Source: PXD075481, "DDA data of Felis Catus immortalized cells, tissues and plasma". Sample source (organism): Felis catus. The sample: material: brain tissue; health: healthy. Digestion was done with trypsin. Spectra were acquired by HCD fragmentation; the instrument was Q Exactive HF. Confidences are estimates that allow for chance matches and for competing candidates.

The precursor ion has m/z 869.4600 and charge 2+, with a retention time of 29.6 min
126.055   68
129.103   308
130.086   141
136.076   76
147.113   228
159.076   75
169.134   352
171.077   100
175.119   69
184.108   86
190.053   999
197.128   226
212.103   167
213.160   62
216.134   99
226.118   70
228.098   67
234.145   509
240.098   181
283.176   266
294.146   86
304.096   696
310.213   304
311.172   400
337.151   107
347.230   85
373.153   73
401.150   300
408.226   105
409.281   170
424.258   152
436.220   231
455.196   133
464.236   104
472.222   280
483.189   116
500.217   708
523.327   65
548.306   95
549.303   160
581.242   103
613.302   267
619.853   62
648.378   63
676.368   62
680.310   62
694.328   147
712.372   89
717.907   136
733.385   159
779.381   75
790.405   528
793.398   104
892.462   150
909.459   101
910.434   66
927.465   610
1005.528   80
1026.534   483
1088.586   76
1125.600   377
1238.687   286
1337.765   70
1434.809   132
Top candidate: [+42.0106]-M[+15.9949]NPVLVVHGGGASNISK
Estimated confidence: high
PTMs: acetylation on the N-terminus and oxidation on M1; Precursor mass error: +10.1 ppm; Share of listed intensity explained: 85%; Bonds covered: 14 of 16; Species: Felis catus; Residues the ladder does not order: G11-A12, S13-N14
Fragment ions: y1 = 147.113, y2 = 234.145, y3 = 347.230, y5 = 548.306, y7 = 676.368, y8 = 733.385, y9 = 790.405, y10 = 927.465, y10²⁺ = 464.236, y11 = 1026.534, y12 = 1125.600, y13 = 1238.687, y13²⁺ = 619.853, y14 = 1337.765, y15 = 1434.809, y15²⁺ = 717.907, b1 = 190.053, b2 = 304.096, b3 = 401.150, b4 = 500.217, b5 = 613.302, b6 = 712.372, b9 = 1005.528, y1-H2O = 129.103, y1-NH3 = 130.086, y2-H2O = 216.134, y10-H2O = 909.459, y10-NH3 = 910.434, b2-CH4SO = 240.098, b3-CH4SO = 337.151, b4-CH4SO = 436.220, b4-NH3 = 483.189, b5-CH4SO = 549.303, a3 = 373.153, a4 = 472.222, internal AS = 159.076, internal PV-CO = 169.134, internal NP-CO = 184.108, internal PV = 197.128, internal NP = 212.103, internal VL = 213.160, internal PVL = 310.213, internal NPV = 311.172, internal PVLV = 409.281, internal NPVL = 424.258